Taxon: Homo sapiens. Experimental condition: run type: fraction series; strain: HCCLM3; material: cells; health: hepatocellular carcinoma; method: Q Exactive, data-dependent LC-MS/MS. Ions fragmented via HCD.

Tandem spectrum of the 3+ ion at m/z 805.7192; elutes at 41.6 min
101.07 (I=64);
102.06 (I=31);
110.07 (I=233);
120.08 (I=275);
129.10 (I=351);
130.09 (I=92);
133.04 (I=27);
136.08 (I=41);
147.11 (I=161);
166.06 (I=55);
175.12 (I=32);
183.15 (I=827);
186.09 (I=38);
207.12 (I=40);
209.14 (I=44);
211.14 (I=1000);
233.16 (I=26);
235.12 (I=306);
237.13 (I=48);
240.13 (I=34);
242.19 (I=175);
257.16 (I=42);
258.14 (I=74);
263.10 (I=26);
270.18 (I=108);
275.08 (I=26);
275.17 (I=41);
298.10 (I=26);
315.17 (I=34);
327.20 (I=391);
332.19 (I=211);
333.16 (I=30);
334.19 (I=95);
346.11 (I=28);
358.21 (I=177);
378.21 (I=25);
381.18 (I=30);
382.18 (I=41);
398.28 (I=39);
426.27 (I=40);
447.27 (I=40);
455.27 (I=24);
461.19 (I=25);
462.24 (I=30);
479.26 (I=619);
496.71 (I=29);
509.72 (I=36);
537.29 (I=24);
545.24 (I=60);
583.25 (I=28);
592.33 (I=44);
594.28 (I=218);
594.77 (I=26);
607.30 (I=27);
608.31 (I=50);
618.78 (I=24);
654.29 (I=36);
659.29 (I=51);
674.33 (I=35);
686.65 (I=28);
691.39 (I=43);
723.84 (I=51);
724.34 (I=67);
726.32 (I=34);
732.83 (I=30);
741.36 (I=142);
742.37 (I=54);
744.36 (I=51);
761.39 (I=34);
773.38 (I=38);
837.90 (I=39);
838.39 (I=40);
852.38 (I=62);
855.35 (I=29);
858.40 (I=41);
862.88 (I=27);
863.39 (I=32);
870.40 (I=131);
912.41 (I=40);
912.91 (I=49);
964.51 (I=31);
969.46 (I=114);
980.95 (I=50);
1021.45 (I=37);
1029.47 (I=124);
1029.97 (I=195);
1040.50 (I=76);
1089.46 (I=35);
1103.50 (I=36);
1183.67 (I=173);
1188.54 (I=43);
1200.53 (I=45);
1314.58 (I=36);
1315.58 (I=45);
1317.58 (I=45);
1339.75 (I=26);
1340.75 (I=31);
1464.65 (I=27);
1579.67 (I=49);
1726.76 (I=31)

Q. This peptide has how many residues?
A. The peptide is 20 residues long.

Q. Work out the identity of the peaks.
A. 147.11 = y1, 275.17 = y2, 332.19 = y3, 479.26 = y4, 240.13 = y4 2+, 594.28 = y5, 741.36 = y6, 870.40 = y7, 969.46 = y8, 1040.50 = y9, 1200.53 = y10, 1314.58 = y11, 726.32 = y12 2+, 862.88 = y14 2+, 912.41 = y15 2+, 980.95 = y16 2+, 1029.47 = y17 2+, 686.65 = y17 3+, 211.14 = b2, 358.21 = b3, 455.27 = b4, 592.33 = b5, 691.39 = b6, 964.51 = b8, 608.31 = b10 2+, 723.84 = b12 2+, 773.38 = b13 2+, 837.90 = b14 2+, 129.10 = y1-H2O, 130.09 = y1-NH3, 257.16 = y2-H2O, 258.14 = y2-NH3, 315.17 = y3-NH3, 462.24 = y4-NH3, 724.34 = y6-NH3, 852.38 = y7-H2O, 183.15 = a2, 186.09 = internal-GQ, 207.12 = internal-PH-CO, 209.14 = internal-HV-CO, 235.12 = internal-PH, 237.13 = internal-HV, 263.10 = internal-FN(+0.98), 275.08 = internal-NC(+57.02), 298.10 = internal-C(+57.02)H, 334.19 = internal-PHV, 346.11 = internal-NC(+57.02)A, 382.18 = internal-FPH, 447.27 = internal-PHVL, 607.30 = internal-PHVLC(+57.02), 744.36 = internal-PHVLC(+57.02)H, 101.07 = Imm-Q, 102.06 = Imm-E, 110.07 = Imm-H, 120.08 = Imm-F, 133.04 = Imm-C(cam), 863.39 = y14 2+ 13C, 912.91 = y15 2+ 13C, 1029.97 = y17 2+ 13C, 1315.58 = y11 13C

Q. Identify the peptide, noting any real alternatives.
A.
#1 PLFPHVLC(+57.02)HNC(+57.02)AVEFN(+0.98)FGQK: near certain